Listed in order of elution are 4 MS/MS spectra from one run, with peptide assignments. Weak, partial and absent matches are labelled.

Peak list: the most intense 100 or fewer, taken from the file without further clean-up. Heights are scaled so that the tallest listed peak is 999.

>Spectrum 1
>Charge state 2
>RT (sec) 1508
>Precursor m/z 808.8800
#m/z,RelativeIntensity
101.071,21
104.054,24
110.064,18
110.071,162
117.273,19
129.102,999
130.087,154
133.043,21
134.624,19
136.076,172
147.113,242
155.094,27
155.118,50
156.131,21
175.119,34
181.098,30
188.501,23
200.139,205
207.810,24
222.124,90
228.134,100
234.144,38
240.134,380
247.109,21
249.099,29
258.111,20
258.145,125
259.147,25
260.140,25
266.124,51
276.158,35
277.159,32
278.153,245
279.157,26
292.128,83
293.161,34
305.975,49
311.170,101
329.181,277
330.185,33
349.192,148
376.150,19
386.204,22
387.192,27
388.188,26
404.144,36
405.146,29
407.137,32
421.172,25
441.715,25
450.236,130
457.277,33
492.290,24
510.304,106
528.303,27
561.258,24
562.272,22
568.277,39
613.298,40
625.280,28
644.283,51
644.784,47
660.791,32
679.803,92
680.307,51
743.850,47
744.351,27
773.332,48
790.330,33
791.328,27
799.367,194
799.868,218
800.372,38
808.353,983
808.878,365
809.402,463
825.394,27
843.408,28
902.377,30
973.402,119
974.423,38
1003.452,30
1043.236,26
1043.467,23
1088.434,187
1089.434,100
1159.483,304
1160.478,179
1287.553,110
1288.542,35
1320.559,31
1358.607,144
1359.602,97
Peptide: EKAKADAEC[Carbamidomethyl]YTAMK via the M+1 peak
Reliability: high, 99%
Molecular formula: C67H110N18O24S2
Calculated mass: 1614.7382 Da
Species: Homo sapiens
Neutral mass: 1615.745 Da (M+1 peak)
Ion assignments:
  129.102 y1-H2O
  240.134 b2-H2O
  1159.483 y10
  329.181 b3
  278.153 y2
  147.113 y1
  799.868 p-NH3++
  200.139 internal-KA
  799.367 p-H2O++
  1088.434 y9
  1160.478 y10 isotope
  136.076 Y immonium
  130.087 y1-NH3
  349.192 y3
  1358.607 y12
  450.236 y4
  258.145 b2
  973.402 y8
  1287.553 y11
  510.304 b5-H2O
  311.170 b3-H2O
  1089.434 y9 isotope
  1359.602 y12 isotope
  679.803 y12++
  644.283 y11++
  680.307 y12++ isotope
  773.332 y6
  644.784 y11++ isotope
  743.850 y13++
  613.298 y5
  800.372 p-NH3++ isotope
  330.185 b3 isotope
  457.277 b4
  660.791 b12-H2O++
  1320.559 b12-H2O
  1003.452 b9
  902.377 y7
  625.280 b11-H2O++
  843.408 b8
  528.303 b5
  825.394 b8-H2O
  744.351 y13++ isotope
  279.157 y2 isotope
  259.147 b2 isotope
  260.140 y2-H2O
  104.054 M immonium
  386.204 internal-AKAD
  133.043 C(cam) immonium

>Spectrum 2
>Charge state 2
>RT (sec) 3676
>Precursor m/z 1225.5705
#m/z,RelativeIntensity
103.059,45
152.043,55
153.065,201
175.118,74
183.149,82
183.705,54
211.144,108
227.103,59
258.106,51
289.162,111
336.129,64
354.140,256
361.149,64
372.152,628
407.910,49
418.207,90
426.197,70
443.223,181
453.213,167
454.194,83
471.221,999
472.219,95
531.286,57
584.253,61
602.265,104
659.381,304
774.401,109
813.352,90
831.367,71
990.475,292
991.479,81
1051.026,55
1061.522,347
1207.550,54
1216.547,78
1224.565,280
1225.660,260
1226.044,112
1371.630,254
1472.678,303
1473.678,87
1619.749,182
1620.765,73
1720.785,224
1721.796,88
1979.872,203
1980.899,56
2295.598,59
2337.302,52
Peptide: [Acetyl]-AGSNVMQTFTFYASEDKLENR
Reliability: fairly high, 90%
Molecular formula: C106H160N28O37S
Calculated mass: 2449.1220 Da
Species: Homo sapiens
Neutral mass: 2449.126 Da
Ion assignments:
  471.221 b5
  372.152 b4
  1061.522 y9
  659.381 y5
  1472.678 y12
  990.475 y8
  354.140 b4-H2O
  1371.630 y11
  1720.785 y14
  1979.872 y16
  153.065 b2-H2O
  1619.749 y13
  443.223 a5
  453.213 b5-H2O
  289.162 y2
  774.401 y6
  602.265 b6
  418.207 y3
  813.352 b8-H2O
  1721.796 y14 isotope
  1473.678 y12 isotope
  454.194 b5-NH3
  991.479 y8 isotope
  1216.547 p-H2O++
  175.118 y1
  1620.765 y13 isotope
  831.367 b8
  584.253 b6-H2O
  531.286 y4
  1207.550 y10-NH3
  258.106 b3

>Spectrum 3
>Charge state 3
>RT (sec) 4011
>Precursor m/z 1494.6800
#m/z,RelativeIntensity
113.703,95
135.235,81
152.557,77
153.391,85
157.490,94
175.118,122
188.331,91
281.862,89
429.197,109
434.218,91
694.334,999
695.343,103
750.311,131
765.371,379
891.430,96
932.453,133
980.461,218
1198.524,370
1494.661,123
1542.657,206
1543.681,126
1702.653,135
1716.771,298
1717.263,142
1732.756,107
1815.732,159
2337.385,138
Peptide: LC[Carbamidomethyl]GSGFQSIVN[Deamidated]GC[Carbamidomethyl]QEIC[Carbamidomethyl]VKEAEVVLC[Carbamidomethyl]GGTESMSQAPYC[Carbamidomethyl]VR via the M+1 peak
Reliability: low, 45%
Could also be: LC[Carbamidomethyl]GSGFQSIVNGC[Carbamidomethyl]QEIC[Carbamidomethyl]VKEAEVVLC[Carbamidomethyl]GGTESMSQAPYC[Carbamidomethyl]VR via the M+2 peak (very low, 10%)
A deamidated peptide is hard to tell from a heavier isotope of the unmodified one.
Neutral mass: 4481.018 Da (M+1 peak)
Ion assignments (top candidate):
  694.334 y5
  765.371 y6
  1198.524 y10
  1716.771 y30++
  980.461 y8
  1542.657 y14
  1717.263 y30++ isotope
  175.118 y1
  429.197 internal-EAEV
  695.343 y5 isotope
  434.218 y3

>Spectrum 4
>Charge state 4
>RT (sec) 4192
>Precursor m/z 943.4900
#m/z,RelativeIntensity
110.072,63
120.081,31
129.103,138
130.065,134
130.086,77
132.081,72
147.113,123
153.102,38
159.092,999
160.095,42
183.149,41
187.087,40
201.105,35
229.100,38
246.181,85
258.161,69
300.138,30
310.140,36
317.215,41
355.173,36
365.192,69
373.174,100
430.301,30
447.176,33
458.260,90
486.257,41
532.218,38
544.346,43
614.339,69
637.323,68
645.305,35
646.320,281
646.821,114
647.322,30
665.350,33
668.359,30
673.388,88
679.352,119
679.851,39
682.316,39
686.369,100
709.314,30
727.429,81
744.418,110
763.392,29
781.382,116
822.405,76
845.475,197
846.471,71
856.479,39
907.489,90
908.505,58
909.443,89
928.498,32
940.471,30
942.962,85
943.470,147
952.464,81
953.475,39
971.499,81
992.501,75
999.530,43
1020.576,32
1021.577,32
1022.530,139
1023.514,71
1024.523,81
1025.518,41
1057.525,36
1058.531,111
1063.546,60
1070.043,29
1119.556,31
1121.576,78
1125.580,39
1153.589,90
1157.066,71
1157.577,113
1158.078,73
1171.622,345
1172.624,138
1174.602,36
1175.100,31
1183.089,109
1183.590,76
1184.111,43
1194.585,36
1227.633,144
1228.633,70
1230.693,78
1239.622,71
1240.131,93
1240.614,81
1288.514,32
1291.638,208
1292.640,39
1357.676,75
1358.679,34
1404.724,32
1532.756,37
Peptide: LGSDIKLEDSLWVSLTDQHVQLPMAM[Oxidation]TAENLAVK via the M+2 peak
Reliability: fairly high, 85%
Could also be: LGSDIKLEDSLWVSLTDQ[Deamidated]HVQLPMAM[Oxidation]TAENLAVK via the M+1 peak (very low, 10%)
A deamidated peptide is hard to tell from a heavier isotope of the unmodified one.
Molecular formula: C165H270N42O54S2
Calculated mass: 3767.9114 Da
Species: Homo sapiens
Neutral mass: 3769.931 Da (M+2 peak)
Ion assignments (top candidate):
  159.092 W immonium
  1171.622 b11
  646.320 y12++
  1291.638 y12
  845.475 y8
  1227.633 y12-CH4SO
  1172.624 b11 isotope
  129.103 y1-H2O
  147.113 y1
  679.352 b12++
  646.821 y12++ isotope
  1157.577 y21++ isotope
  1058.531 b10
  744.418 y7
  1183.089 b21++
  373.174 b4
  1240.131 b22++ isotope
  458.260 a5
  1153.589 b11-H2O
  673.388 y6
  246.181 y2
  727.429 b7
  971.499 b9
  130.086 y1-NH3
  1183.590 b21++ isotope
  992.501 y9
  1357.676 b12
  1158.078 y21++ 2nd isotope
  846.471 y8 isotope
  1239.622 b22++
  1157.066 y21++
  1228.633 y12-CH4SO isotope
  614.339 b6
  365.192 internal-QHV
  637.323 y12-H2O++
  110.072 H immonium
  1063.546 y10
  544.346 y5
  160.095 W immonium isotope
  486.257 b5
  317.215 y3
  856.479 b8
  1292.640 y12 isotope
  679.851 b12++ isotope
  229.100 internal-PM
  153.102 b2-H2O
  1532.756 y14
  1174.602 b21-NH3++
  1194.585 y11
  201.105 internal-PM-CO
  1358.679 b12 isotope
  1404.724 y13
  1175.100 b21-NH3++ isotope
  300.138 internal-PMA
  430.301 y4
  647.322 y12++ 2nd isotope
  940.471 y17-NH3++
  763.392 b14-H2O++

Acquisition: The sample was sourced from Homo sapiens. Sample details: run type: fraction series; material: kidney cortex biopsy, pooled; fraction: gel slice 15. Digestion enzyme: trypsin. The instrument in this experiment was Q Exactive HF.